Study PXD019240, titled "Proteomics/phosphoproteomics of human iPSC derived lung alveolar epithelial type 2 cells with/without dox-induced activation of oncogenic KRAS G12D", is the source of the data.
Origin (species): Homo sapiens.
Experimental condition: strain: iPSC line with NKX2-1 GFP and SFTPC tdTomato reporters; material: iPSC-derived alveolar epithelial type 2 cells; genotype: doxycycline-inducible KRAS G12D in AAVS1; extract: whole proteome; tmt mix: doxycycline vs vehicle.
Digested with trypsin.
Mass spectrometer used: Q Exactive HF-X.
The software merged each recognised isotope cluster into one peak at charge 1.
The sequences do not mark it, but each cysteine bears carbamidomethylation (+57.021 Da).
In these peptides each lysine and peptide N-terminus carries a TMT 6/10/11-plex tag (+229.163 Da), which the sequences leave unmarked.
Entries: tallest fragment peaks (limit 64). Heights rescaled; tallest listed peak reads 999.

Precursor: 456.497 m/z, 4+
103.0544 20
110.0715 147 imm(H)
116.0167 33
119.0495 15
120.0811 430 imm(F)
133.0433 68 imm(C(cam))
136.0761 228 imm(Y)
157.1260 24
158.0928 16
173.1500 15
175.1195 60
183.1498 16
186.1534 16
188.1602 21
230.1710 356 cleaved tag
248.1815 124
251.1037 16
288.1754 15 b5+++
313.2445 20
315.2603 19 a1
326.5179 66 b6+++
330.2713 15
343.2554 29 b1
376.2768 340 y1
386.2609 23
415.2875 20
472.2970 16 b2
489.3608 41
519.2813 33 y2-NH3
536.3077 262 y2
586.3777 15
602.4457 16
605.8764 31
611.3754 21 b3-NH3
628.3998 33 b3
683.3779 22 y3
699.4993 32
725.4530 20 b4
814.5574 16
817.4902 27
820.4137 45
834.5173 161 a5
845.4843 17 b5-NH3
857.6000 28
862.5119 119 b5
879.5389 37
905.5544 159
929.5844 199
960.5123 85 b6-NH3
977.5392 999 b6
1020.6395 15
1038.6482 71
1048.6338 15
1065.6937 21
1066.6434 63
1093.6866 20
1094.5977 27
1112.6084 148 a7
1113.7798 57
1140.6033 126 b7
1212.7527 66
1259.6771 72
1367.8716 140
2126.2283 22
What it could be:
1. IERPHDYFCK: 0.99
Calculated monoisotopic mass: 1821.9602 Da
Matched intensity: 69%
Bonds covered: 9 of 9
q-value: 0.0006